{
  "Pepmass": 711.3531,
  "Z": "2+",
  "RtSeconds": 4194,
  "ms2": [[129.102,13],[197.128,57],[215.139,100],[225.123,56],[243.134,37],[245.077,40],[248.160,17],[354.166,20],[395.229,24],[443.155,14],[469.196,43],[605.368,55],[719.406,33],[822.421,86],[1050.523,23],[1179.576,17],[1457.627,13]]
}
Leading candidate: ELEDLCNPIFTK (0.99)
Molecular formula: C63H100N14O21S
Error: +0.6 ppm
Matched intensity: 87%
Cleavages seen: 7 of 11
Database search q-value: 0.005
Observed mass: 1420.692 Da
Residues whose order the peaks leave open: E1-L2, D4-L5, P8-I9, T11-K12
Fragment matches: [(129.102, "y1-H2O"), (215.139, "a2"), (225.123, "b2-H2O"), (243.134, "b2"), (245.077, "internal ED"), (248.160, "y2"), (354.166, "b3-H2O"), (395.229, "y3"), (469.196, "b4-H2O"), (605.368, "y5"), (719.406, "y6"), (822.421, "y7"), (1050.523, "y9"), (1179.576, "y10")]

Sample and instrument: The sample: organism: Medusavirus; material: purified virus particles; extract: whole virion proteins, tryptic digest; genome: AP018495. Proteins were digested with trypsin. Tandem mass spectra were obtained on Q Exactive Plus.